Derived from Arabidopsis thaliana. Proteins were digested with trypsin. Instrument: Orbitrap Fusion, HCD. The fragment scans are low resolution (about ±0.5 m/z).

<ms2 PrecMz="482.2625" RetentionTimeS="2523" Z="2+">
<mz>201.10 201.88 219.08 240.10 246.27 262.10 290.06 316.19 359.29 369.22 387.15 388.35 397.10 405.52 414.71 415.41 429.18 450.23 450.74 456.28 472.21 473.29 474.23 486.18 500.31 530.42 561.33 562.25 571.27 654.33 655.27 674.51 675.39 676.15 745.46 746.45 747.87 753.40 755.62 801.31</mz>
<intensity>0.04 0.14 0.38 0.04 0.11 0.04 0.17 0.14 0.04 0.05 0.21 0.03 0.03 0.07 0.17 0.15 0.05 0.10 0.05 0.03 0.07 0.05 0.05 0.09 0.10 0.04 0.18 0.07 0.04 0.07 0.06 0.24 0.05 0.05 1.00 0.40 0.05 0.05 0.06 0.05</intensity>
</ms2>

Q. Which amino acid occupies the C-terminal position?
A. That is lysine (K).

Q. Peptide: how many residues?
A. Residue count: 9.

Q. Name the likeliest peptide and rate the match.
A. {"AM[+15.9949]AISDLVK": "confident"}

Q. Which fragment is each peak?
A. 201.10 b2-H2O | 219.08 b2 | 246.27 y2 | 262.10 a3 | 290.06 b3 | 359.29 y3 | 456.28 y4-H2O | 472.21 b5-H2O | 561.33 y5 | 562.25 y5 iso1 | 674.51 y6 | 675.39 y6 iso1 | 745.46 y7 | 746.45 y7 iso1